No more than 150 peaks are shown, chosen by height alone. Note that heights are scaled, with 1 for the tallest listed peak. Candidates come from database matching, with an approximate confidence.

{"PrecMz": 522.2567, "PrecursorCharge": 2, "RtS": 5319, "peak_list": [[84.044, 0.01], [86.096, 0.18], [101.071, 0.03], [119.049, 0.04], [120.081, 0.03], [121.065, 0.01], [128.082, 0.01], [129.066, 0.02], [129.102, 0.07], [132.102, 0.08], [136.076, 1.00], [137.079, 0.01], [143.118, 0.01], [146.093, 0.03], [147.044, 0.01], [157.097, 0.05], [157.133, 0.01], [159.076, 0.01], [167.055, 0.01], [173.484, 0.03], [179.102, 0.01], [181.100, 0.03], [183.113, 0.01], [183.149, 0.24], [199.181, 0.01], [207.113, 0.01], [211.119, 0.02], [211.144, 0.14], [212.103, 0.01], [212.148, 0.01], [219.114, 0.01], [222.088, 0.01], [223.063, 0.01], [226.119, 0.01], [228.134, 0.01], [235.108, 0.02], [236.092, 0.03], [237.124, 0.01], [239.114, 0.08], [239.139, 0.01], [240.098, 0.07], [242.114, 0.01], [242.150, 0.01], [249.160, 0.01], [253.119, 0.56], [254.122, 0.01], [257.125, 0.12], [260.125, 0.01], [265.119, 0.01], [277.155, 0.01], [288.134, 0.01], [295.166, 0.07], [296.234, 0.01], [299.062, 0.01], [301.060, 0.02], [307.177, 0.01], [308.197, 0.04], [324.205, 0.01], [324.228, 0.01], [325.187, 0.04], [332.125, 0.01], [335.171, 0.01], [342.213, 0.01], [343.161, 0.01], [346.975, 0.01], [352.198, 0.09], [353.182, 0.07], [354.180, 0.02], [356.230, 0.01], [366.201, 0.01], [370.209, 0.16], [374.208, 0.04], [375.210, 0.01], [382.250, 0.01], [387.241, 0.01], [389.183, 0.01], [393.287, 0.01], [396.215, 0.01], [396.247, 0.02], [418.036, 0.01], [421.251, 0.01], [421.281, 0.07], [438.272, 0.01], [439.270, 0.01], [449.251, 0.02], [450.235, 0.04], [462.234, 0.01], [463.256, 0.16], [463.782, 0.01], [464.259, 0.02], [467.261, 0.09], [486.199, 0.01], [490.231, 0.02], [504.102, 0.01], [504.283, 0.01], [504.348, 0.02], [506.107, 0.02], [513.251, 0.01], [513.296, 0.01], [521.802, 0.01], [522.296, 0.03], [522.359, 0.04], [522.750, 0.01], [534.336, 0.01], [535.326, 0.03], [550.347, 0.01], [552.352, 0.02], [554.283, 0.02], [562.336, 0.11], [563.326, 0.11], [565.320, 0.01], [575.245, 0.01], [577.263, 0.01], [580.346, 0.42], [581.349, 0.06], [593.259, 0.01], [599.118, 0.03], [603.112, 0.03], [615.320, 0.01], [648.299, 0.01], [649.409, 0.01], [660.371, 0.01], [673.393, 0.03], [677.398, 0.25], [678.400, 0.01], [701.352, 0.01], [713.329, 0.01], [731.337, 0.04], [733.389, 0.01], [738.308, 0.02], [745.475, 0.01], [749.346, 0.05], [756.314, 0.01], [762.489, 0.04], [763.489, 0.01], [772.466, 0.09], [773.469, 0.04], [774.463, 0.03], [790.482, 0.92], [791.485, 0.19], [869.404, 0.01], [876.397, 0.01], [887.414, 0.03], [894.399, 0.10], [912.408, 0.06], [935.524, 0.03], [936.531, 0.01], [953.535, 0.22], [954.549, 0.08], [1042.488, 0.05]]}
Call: GVADFSATYL
Estimated probability: 0.99
Modified residues: none
Formula: C48H70N10O16
Precursor mass error: +1.6 ppm
Intensity explained: 25%
Protein match: Integrator complex subunit 4 (INTS4, Q96HW7)
Residues the ladder does not order: G1-V2
Assignments: 86.096 -> immonium L/I, 120.081 -> immonium F, 129.102 -> a2+, 132.102 -> y1+, 136.076 -> immonium Y, 137.079 -> immonium Y isotope, 157.097 -> b2+, 228.134 -> b3+, 242.114 -> int(SAT-H2O), 260.125 -> int(SAT), 277.155 -> y2-H2O+, 295.166 -> y2+, 343.161 -> b4+, 396.215 -> y3+, 462.234 -> a5+, 490.231 -> b5+, 513.251 -> p-H2O++, 554.283 -> y5+, 577.263 -> b6+, 648.299 -> b7+, 701.352 -> y6+, 731.337 -> b8-H2O+, 749.346 -> b8+, 869.404 -> y8-H2O+, 887.414 -> y8+, 894.399 -> b9-H2O+, 912.408 -> b9+
Looks chimeric with: QQIPIPIYA (2+, m/z 521.80): 253.119 -> y2+, 257.125 -> b2+, 366.201 -> y3+, 370.209 -> b3+, 463.256 -> y4+, 467.261 -> b4+, 580.346 -> b5+, 673.393 -> y6+, 677.398 -> b6+, 790.482 -> b7+

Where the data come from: Species: Homo sapiens. Conditions of this sample: run type: fraction series; strain: SK-N-MC expressing HLA-A*02:01; material: cells; health: Ewing sarcoma; treatment: untreated; extract: HLA class I peptides (bb7.2 immunoprecipitation); fraction: 5. Which protease was used? None; the peptides were measured undigested. Acquired on Orbitrap Fusion.